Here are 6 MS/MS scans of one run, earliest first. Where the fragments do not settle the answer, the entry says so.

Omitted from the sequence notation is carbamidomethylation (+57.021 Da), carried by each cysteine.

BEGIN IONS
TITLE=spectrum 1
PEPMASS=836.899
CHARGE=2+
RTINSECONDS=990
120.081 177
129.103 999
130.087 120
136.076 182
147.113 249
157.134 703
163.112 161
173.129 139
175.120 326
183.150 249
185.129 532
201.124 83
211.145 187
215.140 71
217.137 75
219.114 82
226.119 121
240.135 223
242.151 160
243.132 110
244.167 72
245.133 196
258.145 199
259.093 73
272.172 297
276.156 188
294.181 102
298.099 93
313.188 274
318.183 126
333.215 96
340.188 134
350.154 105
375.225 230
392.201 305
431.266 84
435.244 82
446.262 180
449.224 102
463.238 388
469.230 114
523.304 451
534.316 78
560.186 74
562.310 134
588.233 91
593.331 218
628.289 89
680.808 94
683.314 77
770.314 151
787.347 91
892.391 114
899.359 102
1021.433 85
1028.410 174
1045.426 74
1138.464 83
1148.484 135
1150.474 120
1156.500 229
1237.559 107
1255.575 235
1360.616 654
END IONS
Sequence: ALQPLEEGEDEEKVS (85%)
PTMs: none; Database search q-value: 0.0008; Cleavage: one end was not made by the enzyme; Residues the ladder does not order: A1-L2, P4-L5, G8-E12, K13-S15
Peak identities:
333.215: y3
892.391: y8
1021.433: y9
1150.474: y10
1360.616: y12
680.808: y12(2+)
185.129: b2
313.188: b3
157.134: a2
340.188: internal PLE
469.230: internal PLEE

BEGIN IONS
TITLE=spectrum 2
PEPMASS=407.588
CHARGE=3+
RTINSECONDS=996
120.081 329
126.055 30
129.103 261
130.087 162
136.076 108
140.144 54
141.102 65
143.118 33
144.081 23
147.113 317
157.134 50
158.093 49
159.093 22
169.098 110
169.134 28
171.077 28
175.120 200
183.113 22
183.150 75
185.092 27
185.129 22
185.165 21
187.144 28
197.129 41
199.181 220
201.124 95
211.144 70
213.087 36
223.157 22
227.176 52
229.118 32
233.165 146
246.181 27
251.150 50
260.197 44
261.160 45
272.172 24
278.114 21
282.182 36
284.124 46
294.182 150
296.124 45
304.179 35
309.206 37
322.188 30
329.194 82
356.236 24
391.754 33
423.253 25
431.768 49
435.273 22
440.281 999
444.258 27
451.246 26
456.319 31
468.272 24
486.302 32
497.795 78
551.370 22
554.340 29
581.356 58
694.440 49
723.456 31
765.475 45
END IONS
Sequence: IIDPAILRPGR (95%)
PTMs: none; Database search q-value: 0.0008; Cleavage: one end was not made by the enzyme; Residues the ladder does not order: I6-R8, P9-G10
Peak identities:
175.120: y1
329.194: y3
356.236: y6(2+)
391.754: y7(2+)
440.281: y8(2+)
497.795: y9(2+)
554.340: y10(2+)
227.176: b2
158.093: y1-NH3
468.272: y4-NH3
581.356: y5-NH3
694.440: y6-NH3
765.475: y7-NH3
431.768: y8-NH3(2+)
486.302: b9-H2O(2+)
199.181: a2
282.182: internal PAI
284.124: internal DPA
551.370: internal PAILR

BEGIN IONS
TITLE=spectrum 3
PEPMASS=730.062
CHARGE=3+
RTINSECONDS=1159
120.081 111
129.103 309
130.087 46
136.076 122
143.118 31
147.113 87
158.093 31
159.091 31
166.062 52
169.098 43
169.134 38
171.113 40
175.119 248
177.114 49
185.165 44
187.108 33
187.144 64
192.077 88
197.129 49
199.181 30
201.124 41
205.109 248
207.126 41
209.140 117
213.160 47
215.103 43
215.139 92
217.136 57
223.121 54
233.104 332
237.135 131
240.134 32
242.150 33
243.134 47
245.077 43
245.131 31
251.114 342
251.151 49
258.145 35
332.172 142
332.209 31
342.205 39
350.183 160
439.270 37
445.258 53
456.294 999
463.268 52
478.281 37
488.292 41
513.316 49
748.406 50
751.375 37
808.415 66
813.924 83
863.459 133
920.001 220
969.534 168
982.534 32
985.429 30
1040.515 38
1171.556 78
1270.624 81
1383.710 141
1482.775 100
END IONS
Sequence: [+42.0106]-AHVIVMAATNRPNSIDPALR (35%)
Peak identities:
175.119: y1
456.294: y4
982.534: y9
748.406: y14(2+)
813.924: y15(2+)
863.459: y16(2+)
920.001: y17(2+)
969.534: y18(2+)
251.114: b2
350.183: b3
463.268: b4
158.093: y1-NH3
439.270: y4-NH3
233.104: b2-H2O
332.172: b3-H2O
445.258: b4-H2O
223.121: a2
169.098: internal PA
185.165: internal VI-CO
201.124: internal SI
209.140: internal HV-CO
213.160: internal VI
237.135: internal HV

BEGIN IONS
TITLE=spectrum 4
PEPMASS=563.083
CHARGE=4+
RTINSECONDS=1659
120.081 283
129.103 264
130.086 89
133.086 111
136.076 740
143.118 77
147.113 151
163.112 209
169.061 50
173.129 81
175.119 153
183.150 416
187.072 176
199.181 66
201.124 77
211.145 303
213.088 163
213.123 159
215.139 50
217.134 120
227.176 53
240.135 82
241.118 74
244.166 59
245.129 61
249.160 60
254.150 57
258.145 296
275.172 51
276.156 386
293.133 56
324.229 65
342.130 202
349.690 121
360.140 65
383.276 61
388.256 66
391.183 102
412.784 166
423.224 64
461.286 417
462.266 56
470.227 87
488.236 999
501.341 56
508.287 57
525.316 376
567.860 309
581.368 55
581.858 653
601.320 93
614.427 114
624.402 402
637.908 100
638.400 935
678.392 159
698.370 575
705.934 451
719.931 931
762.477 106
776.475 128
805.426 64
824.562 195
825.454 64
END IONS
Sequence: ILRPGRLDQLIYIPLPDEK (99%)
PTMs: none; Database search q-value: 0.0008; Cleavage: one end was not made by the enzyme; Residues the ladder does not order: P4-D8
Peak identities:
147.113: y1
276.156: y2
391.183: y3
488.236: y4
601.320: y5
698.370: y6
349.690: y6(2+)
227.176: b2
383.276: b3
461.286: b8(2+)
525.316: b9(2+)
581.858: b10(2+)
638.400: b11(2+)
719.931: b12(2+)
776.475: b13(2+)
129.103: y1-H2O
130.086: y1-NH3
258.145: y2-H2O
470.227: y4-H2O
199.181: a2
183.150: internal IP-CO
211.145: internal IP
213.088: internal PD
324.229: internal IPL
342.130: internal PDE
423.224: internal PLPD
136.076: imm(Y)

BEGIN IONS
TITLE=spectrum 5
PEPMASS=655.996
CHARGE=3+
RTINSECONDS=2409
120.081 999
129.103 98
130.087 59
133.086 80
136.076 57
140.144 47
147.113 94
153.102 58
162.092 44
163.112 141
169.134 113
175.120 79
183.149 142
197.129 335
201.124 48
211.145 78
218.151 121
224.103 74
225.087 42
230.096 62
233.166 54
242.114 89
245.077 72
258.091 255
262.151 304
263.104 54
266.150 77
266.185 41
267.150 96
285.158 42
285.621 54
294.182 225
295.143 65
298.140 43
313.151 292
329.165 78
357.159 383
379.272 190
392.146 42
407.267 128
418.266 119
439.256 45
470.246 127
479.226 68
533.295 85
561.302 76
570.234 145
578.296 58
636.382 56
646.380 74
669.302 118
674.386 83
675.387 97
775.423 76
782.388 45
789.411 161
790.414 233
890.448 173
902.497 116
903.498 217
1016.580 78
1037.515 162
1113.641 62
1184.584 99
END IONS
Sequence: [+42.0106]-QAAPCVLFFDELDSIAK (85%)
PTMs: acetylation on the N-terminus; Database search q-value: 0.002; Residues the ladder does not order: Q1-A2, P4-C5, S14-I15
Peak identities:
147.113: y1
218.151: y2
418.266: y4
533.295: y5
267.150: y5(2+)
646.380: y6
775.423: y7
890.448: y8
1037.515: y9
1184.584: y10
242.114: b2
313.151: b3
570.234: b5
669.302: b6
782.388: b7
129.103: y1-H2O
130.087: y1-NH3
201.124: y2-NH3
224.103: b2-H2O
225.087: b2-NH3
295.143: b3-H2O
285.158: a3
357.159: internal PCV
392.146: internal FDE
470.246: internal PCVL
120.081: imm(F)

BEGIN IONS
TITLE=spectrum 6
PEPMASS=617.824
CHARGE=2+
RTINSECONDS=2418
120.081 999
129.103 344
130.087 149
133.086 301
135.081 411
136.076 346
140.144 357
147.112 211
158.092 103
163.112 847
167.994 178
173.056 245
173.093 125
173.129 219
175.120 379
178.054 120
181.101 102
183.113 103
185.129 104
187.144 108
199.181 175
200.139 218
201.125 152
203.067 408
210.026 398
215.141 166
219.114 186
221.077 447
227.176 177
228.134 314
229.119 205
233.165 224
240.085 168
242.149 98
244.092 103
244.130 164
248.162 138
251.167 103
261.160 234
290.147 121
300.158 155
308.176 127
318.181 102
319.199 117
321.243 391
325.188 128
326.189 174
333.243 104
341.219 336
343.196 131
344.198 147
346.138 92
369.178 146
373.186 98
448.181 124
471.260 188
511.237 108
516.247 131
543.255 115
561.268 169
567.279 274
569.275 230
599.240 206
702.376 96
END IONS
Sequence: DGAGFLINLIDS (65%)
Peak identities:
221.077: y2
173.056: b2
244.092: b3
448.181: b5
561.268: b6
203.067: y2-H2O
543.255: b6-H2O
120.081: imm(F)

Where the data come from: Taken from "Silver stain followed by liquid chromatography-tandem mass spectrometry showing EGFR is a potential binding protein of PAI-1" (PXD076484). In terms of species, the sample is from Homo sapiens. The sample: strain: Panc-1; material: pancreatic ductal adenocarcinoma cells; treatment: pull-down with bait Flag-PAI-1; extract: anti-Flag immunoprecipitate. Protease: trypsin. The measurements used Q Exactive Plus as the mass spectrometer and HCD for fragmentation.